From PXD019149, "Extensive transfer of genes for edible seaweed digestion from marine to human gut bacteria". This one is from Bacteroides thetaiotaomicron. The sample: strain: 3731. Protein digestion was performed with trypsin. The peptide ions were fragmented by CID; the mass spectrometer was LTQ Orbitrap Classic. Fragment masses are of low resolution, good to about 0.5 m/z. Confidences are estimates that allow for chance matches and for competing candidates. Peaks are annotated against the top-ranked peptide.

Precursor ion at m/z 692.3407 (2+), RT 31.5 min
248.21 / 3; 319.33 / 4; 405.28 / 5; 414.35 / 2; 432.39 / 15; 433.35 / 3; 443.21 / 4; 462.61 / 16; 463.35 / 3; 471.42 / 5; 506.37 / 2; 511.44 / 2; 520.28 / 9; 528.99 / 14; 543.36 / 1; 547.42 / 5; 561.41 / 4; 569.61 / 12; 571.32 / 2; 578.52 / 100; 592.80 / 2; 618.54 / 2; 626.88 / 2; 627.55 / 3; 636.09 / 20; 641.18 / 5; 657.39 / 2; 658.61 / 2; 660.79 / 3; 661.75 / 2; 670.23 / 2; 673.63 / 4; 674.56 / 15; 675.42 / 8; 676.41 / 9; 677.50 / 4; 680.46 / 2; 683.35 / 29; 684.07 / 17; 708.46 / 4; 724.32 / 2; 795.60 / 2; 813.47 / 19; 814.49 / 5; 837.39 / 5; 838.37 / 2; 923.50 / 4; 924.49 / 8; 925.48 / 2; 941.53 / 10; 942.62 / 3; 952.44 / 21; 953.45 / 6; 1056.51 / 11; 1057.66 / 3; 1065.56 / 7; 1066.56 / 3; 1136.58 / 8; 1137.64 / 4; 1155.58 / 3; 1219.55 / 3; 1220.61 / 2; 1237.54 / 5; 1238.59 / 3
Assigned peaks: 578.52 (y10++); 683.35 (prec-H2O++); 952.44 (b8); 636.09 (y11++); 813.47 (y7); 432.39 (y4); 528.99 (y9++); 1056.51 (y9); 941.53 (y8); 676.41 (y6); 1136.58 (b10); 1065.56 (b9); 953.45 (b8 M+1); 837.39 (b7); 1237.54 (b11); 471.42 (y8++); 814.49 (y7 M+1); 547.42 (y5); 923.50 (y8-H2O); 319.33 (y3); 443.21 (b4); 708.46 (b6); 677.50 (y6 M+1); 1057.66 (y9 M+1); 1219.55 (b11-H2O); 248.21 (y2); 942.62 (y8 M+1); 1066.56 (b9 M+1); 1155.58 (y10); 433.35 (y4 M+1); 1238.59 (b11 M+1); 680.46 (a6); 795.60 (y7-H2O); 571.32 (b5); 838.37 (b7 M+1); 414.35 (y4-H2O)
Shortlist:
* IDVDQHEDLATK [secure]
Calculated monoisotopic mass: 1382.6678 Da
Precursor error: -0.7 ppm
Backbone bonds with an ion: 11 of 11
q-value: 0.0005